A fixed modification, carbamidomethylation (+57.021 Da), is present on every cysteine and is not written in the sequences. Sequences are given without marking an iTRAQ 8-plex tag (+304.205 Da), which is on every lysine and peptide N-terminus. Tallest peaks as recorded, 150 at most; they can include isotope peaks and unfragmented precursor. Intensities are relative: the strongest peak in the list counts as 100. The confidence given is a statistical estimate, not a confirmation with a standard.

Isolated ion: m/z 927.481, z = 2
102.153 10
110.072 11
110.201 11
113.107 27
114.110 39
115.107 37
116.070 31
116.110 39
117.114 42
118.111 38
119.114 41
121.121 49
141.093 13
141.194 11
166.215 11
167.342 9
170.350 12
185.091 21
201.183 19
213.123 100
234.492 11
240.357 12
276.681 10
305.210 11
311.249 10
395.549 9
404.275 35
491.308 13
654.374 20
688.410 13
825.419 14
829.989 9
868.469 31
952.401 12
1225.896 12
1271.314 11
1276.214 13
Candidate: VSYVDLEGSGSGVSPP
Match confidence: 75%
Ion assignments: 213.123 is y2; 404.275 is b1; 491.308 is b2; 654.374 is b3; 868.469 is b5; 185.091 is int SP; 305.210 is whole tag; 113.107 is reporter; 114.110 is reporter; 115.107 is reporter; 116.110 is reporter; 117.114 is reporter; 118.111 is reporter; 119.114 is reporter; 121.121 is reporter

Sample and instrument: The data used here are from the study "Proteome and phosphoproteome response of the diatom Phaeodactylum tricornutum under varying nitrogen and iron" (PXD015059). The material is from Phaeodactylum tricornutum. Trypsin digestion, iTRAQ 8-plex labelling, fractionation, IMAC phosphopeptide enrichment for phospho runs, LC-MS/MS on LTQ Orbitrap Velos or Velos Pro. Conditions of this sample: material: cells. Protease used: trypsin. Recorded on LTQ Orbitrap Velos.